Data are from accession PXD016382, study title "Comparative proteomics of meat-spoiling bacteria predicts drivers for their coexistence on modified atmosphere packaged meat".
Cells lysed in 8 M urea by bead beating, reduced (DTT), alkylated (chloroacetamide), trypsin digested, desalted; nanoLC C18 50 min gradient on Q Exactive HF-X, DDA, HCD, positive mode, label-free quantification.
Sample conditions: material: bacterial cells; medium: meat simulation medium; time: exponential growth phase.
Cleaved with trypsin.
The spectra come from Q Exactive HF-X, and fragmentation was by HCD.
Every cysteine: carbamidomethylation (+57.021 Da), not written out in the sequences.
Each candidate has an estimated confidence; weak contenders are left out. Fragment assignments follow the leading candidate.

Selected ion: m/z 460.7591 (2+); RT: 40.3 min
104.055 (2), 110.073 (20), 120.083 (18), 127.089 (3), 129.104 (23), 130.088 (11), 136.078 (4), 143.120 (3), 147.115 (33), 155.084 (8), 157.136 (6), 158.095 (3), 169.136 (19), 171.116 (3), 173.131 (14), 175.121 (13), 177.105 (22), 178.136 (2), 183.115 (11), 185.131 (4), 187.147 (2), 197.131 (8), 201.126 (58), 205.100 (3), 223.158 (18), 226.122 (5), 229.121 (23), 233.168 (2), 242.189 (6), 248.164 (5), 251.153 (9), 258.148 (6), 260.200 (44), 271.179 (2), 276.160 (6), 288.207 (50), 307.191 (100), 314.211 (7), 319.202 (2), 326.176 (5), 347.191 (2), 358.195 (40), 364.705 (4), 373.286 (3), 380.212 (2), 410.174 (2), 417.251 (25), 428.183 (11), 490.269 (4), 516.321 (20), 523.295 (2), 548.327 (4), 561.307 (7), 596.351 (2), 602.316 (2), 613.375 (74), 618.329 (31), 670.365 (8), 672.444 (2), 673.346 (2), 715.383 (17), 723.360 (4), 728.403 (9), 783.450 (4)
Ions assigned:
| m/z | ion |
|---|---|
| 147.115 | y1 |
| 248.164 | y2 |
| 319.202 | y3 |
| 523.295 | y5 |
| 670.365 | y6 |
| 783.450 | y7 |
| 251.153 | b2 |
| 602.316 | b5 |
| 129.104 | y1-H2O |
| 130.088 | y1-NH3 |
| 380.212 | b3-H2O |
| 223.158 | a2 |
| 110.073 | immonium H |
| 120.083 | immonium F |
Peptide: HIFGFATK
Probability: 99%
Modified residues: none | Precursor error: +13.1 ppm | Backbone bonds with an ion: 6 of 7 | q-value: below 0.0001 | Source protein: Dihydroorotate dehydrogenase B (NAD(+)), electron transfer subunit (pyrK, A0A7Z8G3T3) | Location: 137-144 | Species: Carnobacterium divergens | Precursor neutral mass: 919.504 Da | Stretches of unproven order: G4-F5